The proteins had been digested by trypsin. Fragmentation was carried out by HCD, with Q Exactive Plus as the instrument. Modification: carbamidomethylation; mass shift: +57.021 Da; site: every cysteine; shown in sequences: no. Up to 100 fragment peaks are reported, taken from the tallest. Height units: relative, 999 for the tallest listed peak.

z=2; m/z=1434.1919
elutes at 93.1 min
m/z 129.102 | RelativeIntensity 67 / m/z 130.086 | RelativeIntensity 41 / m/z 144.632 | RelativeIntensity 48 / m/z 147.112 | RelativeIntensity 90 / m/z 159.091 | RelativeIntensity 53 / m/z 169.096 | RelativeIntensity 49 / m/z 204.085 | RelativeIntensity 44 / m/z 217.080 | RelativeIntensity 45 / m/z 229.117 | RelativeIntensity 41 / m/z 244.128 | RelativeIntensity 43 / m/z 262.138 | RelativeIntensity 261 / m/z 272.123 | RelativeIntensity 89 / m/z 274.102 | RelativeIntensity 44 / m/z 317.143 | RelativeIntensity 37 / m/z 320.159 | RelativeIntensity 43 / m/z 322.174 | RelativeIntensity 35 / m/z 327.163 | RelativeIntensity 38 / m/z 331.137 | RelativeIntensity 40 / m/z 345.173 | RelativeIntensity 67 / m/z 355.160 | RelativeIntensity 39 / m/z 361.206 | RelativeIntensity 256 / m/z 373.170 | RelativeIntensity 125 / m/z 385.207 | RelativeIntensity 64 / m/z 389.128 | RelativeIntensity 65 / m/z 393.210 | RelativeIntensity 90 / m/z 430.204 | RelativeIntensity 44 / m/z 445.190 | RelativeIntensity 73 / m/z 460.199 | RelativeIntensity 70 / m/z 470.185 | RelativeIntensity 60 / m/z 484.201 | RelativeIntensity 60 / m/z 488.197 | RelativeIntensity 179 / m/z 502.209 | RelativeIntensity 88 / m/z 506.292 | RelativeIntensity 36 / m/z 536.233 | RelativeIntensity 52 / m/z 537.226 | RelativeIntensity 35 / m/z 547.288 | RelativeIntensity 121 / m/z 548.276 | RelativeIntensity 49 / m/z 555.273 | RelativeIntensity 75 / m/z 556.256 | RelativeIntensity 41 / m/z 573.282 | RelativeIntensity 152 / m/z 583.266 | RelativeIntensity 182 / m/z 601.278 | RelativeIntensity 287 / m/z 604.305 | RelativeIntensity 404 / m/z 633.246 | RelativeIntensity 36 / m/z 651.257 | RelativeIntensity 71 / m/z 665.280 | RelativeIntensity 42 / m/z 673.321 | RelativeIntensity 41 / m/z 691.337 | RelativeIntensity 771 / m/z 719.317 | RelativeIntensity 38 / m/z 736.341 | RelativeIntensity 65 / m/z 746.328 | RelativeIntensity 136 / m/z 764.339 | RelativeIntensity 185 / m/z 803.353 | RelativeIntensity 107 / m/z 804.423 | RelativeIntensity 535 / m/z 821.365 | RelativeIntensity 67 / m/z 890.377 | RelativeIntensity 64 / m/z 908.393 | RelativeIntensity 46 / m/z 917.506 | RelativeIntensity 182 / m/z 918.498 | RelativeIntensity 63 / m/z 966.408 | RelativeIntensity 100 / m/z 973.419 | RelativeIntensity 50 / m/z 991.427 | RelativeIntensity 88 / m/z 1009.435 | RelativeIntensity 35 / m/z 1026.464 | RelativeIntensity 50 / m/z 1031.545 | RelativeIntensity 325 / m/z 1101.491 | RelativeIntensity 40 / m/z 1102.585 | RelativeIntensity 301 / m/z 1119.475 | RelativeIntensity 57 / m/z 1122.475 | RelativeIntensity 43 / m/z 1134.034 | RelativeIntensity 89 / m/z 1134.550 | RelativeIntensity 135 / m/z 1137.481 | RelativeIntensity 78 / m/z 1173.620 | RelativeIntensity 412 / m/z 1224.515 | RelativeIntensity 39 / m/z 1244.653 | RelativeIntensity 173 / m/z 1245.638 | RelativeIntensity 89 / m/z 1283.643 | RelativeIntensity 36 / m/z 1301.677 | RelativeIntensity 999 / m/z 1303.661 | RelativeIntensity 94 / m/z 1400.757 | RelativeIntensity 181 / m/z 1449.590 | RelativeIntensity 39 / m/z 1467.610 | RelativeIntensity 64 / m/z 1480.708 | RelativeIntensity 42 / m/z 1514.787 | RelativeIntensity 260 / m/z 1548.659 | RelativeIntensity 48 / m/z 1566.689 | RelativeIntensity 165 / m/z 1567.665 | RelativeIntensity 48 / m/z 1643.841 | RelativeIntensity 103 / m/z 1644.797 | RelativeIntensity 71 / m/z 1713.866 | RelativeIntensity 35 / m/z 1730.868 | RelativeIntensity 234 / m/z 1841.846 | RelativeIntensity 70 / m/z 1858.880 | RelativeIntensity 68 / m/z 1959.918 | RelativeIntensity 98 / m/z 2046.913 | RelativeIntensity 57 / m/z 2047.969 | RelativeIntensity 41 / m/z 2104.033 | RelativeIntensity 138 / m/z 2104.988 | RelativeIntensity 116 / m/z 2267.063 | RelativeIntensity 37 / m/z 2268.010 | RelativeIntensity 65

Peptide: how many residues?
The peptide has 28 residues.

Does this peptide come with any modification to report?
Yes, the following: deamidation on N4.

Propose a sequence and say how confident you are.
LDTN[Deamidated]GVYGSTQSENVGAAANILSGWVDK [98%]

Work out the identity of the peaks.
129.10  y1-H2O
130.09  y1-NH3
147.11  y1
159.09  immonium W
217.08  DT internal
229.12  b2
244.13  y2-H2O
262.14  y2
272.12  N[Deamidated]GV internal
274.10  TN[Deamidated]G internal
317.14  STQ internal
320.16  GVY internal
331.14  SGW internal
361.21  y3
373.17  TN[Deamidated]GV internal
389.13  DTN[Deamidated]G internal
430.20  SGWV internal
445.19  b4
484.20  b5-H2O
502.21  b5
547.29  y4
573.28  a6
583.27  b6-H2O
601.28  b6
604.31  y5
673.32  y6-H2O
691.34  y6
746.33  b7-H2O
764.34  b7
803.35  b8-H2O
804.42  y7
821.37  b8
890.38  b9-H2O
908.39  b9
917.51  y8
991.43  b10-H2O
1009.44  b10
1031.55  y9
1102.59  y10
1119.48  b11-H2O
1134.03  y22++
1137.48  b11
1173.62  y11
1224.52  b12
1244.65  y12
1301.68  y13
1400.76  y14
1449.59  b14-H2O
1467.61  b14
1514.79  y15
1548.66  b15-H2O
1566.69  b15
1643.84  y16
1730.87  y17
2046.91  b21-NH3
2104.03  y21
2267.06  y22

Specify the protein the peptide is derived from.
Uncharacterized protein (Mp_3g13460, A0AAF6B0F1), residues 120 to 147 (not unique: other genes encoding it, 3).

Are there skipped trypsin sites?
It has none.